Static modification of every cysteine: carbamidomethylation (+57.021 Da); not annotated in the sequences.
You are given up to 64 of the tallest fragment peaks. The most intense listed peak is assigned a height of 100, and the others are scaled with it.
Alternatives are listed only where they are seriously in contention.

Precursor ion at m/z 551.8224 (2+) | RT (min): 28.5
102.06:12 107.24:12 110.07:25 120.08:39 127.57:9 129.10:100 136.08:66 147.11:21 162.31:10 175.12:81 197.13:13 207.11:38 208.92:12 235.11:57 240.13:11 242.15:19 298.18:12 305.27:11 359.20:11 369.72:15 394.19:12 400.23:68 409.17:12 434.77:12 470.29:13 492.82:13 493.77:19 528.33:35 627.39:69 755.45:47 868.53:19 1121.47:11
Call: YALQVKPQR
Posterior probability: 99%
Mass error: +0.7 ppm; Cleavages seen: 7 of 8; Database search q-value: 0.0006; Organism: Homo sapiens; Precursor neutral mass: 1101.630 Da; Order taken from the database: P7-Q8
Peak assignments: 136.08 -> imm Y; 175.12 -> y1; 207.11 -> a2; 235.11 -> b2; 242.15 -> internal-LQ; 369.72 -> y6-17^2; 400.23 -> y3; 434.77 -> y7^2; 470.29 -> y8^2; 528.33 -> y4; 627.39 -> y5; 755.45 -> y6; 868.53 -> y7

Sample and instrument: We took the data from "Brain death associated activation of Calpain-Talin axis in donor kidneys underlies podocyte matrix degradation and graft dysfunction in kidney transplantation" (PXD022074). Sample species: Homo sapiens. Experimental condition: run type: fraction series; material: kidney cortex biopsy, pooled; fraction: gel slice 06. The digestion used trypsin. Instrument of acquisition: Q Exactive HF.